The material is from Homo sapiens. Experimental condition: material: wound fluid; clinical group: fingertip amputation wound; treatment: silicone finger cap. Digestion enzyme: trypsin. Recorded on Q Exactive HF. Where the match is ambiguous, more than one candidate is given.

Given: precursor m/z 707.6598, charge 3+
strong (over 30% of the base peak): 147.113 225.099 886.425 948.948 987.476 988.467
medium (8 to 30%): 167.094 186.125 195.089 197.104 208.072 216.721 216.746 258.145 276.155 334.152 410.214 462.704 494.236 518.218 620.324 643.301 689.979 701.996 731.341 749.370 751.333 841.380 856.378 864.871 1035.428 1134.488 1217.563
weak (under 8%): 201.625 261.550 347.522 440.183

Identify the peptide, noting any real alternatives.
- SHK(cam)SYSC(cam)QVTHEGSTVEK (confidence 0.90)

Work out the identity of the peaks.
- y(1), 147.113
- y(2), 276.155
- y(6), 620.324
- y(7), 749.370
- y(8), 886.425
- y(9), 987.476
- y(9)^2, 494.236
- y(13)^2, 731.341
- y(15)^2, 856.378
- y(16)^2, 948.948
- b(2), 225.099
- b(3), 410.214
- b(8), 1035.428
- b(8)^2, 518.218
- b(9), 1134.488
- b(12)^2, 751.333
- y(2)-H2O, 258.145
- b(15)-H2O^2, 864.871
- a(2), 197.104
- prec-NH3^3, 701.996